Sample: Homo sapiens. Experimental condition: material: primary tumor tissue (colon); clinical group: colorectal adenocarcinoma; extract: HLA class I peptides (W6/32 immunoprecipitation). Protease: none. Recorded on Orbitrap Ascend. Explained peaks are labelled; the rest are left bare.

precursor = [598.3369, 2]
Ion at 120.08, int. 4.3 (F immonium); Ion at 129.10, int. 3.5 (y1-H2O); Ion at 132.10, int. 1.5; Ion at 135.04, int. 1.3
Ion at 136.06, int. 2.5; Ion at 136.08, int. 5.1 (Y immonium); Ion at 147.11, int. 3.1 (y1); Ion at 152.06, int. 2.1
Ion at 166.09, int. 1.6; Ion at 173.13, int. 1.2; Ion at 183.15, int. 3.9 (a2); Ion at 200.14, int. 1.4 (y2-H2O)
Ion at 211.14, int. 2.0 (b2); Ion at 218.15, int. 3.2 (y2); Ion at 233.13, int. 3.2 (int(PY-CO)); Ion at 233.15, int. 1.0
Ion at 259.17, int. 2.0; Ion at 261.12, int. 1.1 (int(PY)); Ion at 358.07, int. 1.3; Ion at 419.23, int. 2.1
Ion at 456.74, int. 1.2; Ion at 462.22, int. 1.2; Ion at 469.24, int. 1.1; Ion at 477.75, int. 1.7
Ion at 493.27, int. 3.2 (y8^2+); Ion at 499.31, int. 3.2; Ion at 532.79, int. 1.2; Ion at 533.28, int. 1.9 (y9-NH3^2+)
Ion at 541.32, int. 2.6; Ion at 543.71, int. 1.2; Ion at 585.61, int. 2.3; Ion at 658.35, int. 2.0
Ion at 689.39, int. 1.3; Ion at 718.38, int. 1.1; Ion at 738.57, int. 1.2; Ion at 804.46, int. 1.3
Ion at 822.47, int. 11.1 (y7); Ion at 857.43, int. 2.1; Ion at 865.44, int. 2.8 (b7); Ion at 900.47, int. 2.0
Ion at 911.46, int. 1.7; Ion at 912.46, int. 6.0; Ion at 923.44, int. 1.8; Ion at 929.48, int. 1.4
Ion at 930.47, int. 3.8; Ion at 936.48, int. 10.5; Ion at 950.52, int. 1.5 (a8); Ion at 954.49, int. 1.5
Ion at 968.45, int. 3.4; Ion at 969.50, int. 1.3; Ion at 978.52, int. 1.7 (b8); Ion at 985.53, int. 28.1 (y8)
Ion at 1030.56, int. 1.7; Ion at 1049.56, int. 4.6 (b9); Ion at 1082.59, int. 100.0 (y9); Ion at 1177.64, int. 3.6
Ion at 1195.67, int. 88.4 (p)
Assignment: IPYGMRFIAK
Match confidence: 0.99
Other candidates: -
Elemental formula: C57H90N14O12S | Mass error: +0.8 ppm | Intensity explained: 77% | Species: Homo sapiens | Precursor neutral mass: 1194.659 Da | Order not fixed by the main ion series: G4-F7